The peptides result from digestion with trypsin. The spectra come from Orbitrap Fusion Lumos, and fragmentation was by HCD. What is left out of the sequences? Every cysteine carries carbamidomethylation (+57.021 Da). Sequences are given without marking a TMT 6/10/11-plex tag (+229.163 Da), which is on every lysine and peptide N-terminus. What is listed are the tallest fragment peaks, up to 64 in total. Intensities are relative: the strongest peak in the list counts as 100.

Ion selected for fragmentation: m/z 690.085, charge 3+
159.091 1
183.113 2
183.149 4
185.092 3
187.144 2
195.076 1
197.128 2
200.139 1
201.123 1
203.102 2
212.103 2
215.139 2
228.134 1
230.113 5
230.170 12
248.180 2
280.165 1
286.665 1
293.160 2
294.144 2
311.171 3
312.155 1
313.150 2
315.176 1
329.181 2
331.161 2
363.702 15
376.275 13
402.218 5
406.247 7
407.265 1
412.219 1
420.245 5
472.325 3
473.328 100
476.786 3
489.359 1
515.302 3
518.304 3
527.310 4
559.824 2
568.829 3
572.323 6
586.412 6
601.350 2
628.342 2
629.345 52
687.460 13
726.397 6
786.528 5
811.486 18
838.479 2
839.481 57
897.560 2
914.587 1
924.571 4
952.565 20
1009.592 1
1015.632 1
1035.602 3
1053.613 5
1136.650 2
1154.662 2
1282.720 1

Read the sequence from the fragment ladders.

In neutral form, the 3+ precursor at m/z 690.085 has a mass of 2067.233 Da.

y series from the C-terminal end, starting value H2O + H+ (19.018):
y1 376.275: +357.257 = K(+229.16)
y2 473.328: +97.053 = P
y3 586.412: +113.084 = L/I
y4 687.460: +101.048 = T
y5 786.528: +99.068 = V
y6 914.587: +128.059 = Q
y7 1015.632: +101.045 = T
From the final y ion to the full peptide (MH+): 1052.61 = an unread stretch

Beginning at a proton (1.007), read the b ions from the N-terminus:
b2 402.218: +401.211 = a mass that would fit D + G, after taking off the terminal +229.16
b3 515.302: +113.084 = L/I
b4 572.323: +57.021 = G
b5 629.345: +57.022 = G
b6 726.397: +97.052 = P
b7 839.481: +113.084 = L/I
b8 952.565: +113.084 = L/I
b9 1053.613: +101.048 = T
b10 1154.662: +101.049 = T
b11 1282.720: +128.058 = Q

Reading, N- to C-terminus: <401.211>LGGPLLTTQVTLPK (unresolved stretches are given as masses). Any L could be I.

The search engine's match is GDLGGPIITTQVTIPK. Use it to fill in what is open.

The gap of 401.211 is [TMT6plex]-GD, calculated 401.211.
Total: 2067.235 Da calculated, 2067.233 Da from the precursor.

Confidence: 99%
Assignments: 376.275 (y1) | 473.328 (y2) | 586.412 (y3) | 687.460 (y4) | 786.528 (y5) | 914.587 (y6) | 1015.632 (y7) | 402.218 (b2) | 515.302 (b3) | 572.323 (b4) | 629.345 (b5) | 726.397 (b6) | 839.481 (b7) | 952.565 (b8) | 1053.613 (b9) | 1154.662 (b10) | 1282.720 (b11) | 897.560 (y6-NH3) | 1035.602 (b9-H2O) | 1136.650 (b10-H2O) | 601.350 (a5) | 811.486 (a7) | 924.571 (a8) | 183.113 (internal VT-H2O) | 185.092 (internal TT-H2O) | 187.144 (internal IT-CO) | 197.128 (internal IT-H2O) | 200.139 (internal QV-CO) | 201.123 (internal VT) | 203.102 (internal TT) | 212.103 (internal GGP) | 215.139 (internal IT) | 228.134 (internal QV) | 230.113 (internal TQ) | 311.171 (internal TQV-H2O) | 313.150 (internal TTQ-H2O) | 329.181 (internal TQV) | 331.161 (internal TTQ) | 230.170 (cleaved tag)